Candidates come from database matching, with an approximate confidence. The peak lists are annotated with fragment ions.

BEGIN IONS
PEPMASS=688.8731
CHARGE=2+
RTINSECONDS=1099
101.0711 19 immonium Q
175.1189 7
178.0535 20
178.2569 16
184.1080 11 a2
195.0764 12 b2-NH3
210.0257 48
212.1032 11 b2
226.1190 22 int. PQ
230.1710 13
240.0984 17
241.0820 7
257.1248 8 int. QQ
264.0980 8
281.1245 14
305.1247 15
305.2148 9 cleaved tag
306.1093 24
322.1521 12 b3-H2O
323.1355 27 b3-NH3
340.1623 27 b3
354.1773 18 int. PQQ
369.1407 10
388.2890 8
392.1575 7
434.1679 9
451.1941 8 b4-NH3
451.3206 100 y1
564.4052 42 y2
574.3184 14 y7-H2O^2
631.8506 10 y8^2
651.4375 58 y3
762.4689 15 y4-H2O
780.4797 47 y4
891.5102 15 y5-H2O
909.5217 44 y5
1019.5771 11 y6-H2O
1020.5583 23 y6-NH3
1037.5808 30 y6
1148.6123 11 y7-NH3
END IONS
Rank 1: NPQQEESLK(tmtpro) 99%
Modifications: a TMTpro tag on K9 | Calculated mass: 1375.7268 Da | Mass error: +3.5 ppm | Explained intensity: 73% | Bond coverage: 8 of 8 | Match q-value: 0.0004 | Organism: Mus musculus | Order not fixed by the main ion series: none

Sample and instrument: Species sampled: Mus musculus. Sample details: material: heart. Proteolytic enzyme: trypsin. Spectra from Orbitrap Fusion Lumos, fragmentation method HCD.